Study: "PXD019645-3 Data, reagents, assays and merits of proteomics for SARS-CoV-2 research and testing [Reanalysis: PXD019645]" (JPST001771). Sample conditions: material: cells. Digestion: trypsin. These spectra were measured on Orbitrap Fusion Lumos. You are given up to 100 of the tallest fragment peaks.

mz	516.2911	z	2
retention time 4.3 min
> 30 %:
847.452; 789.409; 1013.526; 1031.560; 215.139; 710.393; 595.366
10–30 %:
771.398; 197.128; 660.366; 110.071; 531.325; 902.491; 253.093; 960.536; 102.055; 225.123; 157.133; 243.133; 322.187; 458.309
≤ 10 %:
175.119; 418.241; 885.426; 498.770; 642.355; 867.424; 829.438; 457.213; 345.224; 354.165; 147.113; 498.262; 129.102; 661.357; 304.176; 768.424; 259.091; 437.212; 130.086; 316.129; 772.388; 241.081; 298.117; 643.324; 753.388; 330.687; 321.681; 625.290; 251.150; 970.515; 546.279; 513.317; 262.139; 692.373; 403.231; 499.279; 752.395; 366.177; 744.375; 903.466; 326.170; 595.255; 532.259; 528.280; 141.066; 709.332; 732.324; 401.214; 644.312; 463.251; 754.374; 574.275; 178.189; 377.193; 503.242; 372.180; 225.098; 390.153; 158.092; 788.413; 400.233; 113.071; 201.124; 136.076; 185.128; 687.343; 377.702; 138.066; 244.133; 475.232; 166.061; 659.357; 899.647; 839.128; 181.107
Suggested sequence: ALHDHLGLR
Probability: 0.99
Calculated monoisotopic mass: 1030.5672 Da
Bonds covered: 8 of 8
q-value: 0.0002
Precursor neutral mass: 1030.568 Da
Residues whose order the peaks leave open: none
Ions assigned:
Imm-H	110.071
a2	157.133
y1-NH3	158.092
y1	175.119
b2	185.128
b3-H2O	304.176
b3	322.187
y3	345.224
internal LHD	366.177
internal HDH	390.153
b4	437.212
y4	458.309
a5	546.279
b5	574.275
y5	595.366
y6	710.393
b7	744.375
y7-H2O	829.438
y7	847.452
y8	960.536